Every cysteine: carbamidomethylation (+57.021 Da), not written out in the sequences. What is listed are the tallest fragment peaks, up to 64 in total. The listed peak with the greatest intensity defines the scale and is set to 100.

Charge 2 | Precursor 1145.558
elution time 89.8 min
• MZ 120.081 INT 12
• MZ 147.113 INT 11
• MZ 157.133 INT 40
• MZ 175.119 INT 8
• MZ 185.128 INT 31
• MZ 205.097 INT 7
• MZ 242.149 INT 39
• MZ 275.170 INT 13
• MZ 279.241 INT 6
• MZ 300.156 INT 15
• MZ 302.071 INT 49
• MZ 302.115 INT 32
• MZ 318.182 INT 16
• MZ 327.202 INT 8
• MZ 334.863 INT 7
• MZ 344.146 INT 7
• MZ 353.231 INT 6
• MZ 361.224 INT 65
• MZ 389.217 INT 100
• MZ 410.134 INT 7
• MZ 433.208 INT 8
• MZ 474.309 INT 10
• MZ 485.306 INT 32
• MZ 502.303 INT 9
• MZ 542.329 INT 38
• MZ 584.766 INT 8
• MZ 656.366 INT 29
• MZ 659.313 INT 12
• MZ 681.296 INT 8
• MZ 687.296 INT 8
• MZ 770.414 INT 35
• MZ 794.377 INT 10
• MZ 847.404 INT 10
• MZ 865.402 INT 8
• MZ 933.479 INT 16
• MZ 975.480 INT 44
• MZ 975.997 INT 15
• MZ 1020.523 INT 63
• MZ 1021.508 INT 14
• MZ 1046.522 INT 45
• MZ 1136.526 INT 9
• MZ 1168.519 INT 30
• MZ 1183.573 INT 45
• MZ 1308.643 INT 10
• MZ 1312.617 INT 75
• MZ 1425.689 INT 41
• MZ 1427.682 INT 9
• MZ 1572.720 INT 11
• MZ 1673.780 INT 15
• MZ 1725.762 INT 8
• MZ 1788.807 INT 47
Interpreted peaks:
* 147.11 = y1
* 275.17 = y2
* 485.31 = y4
* 542.33 = y5
* 656.37 = y6
* 770.41 = y7
* 933.48 = y8
* 1020.52 = y9
* 1183.57 = y10
* 1312.62 = y11
* 1425.69 = y12
* 1572.72 = y13
* 1673.78 = y14
* 1788.81 = y15
* 185.13 = b2
* 242.15 = b3
* 389.22 = b4
* 502.30 = b5
* 865.40 = b8
* 847.40 = b8-H2O
* 157.13 = a2
* 361.22 = a4
* 474.31 = a5
* 205.10 = int GF
* 318.18 = int IGF
* 433.21 = int GFID
* 120.08 = imm(F)
Hits:
* AIGFIDTM[Oxidation]IEYSYNNGPIQK	very strong
Elemental formula: C103H156N24O33S | Calculated mass: 2289.0987 Da | Cleavages seen: 17 of 19 | Neutral mass: 2289.101 Da | Stretches of unproven order: A1-I2, P17-I18

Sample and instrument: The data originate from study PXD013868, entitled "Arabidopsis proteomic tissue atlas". The biological material was derived from Arabidopsis thaliana. Atlas of the proteome and phosphoproteome of 30 tissues of Arabidopsis thaliana Col-0, with protein complex profiling by size-exclusion chromatography in leaf, flower and root, and a seed protein chase experiment with cycloheximide or MG132 over 8 to 24 h. Each sample was deeply fractionated offline, so runs are fractions of samples. Recorded for this sample: strain: Columbia-0; genotype: wild type. Cleaved with trypsin. The fragmentation method was HCD, and the measurements were made on Q Exactive HF.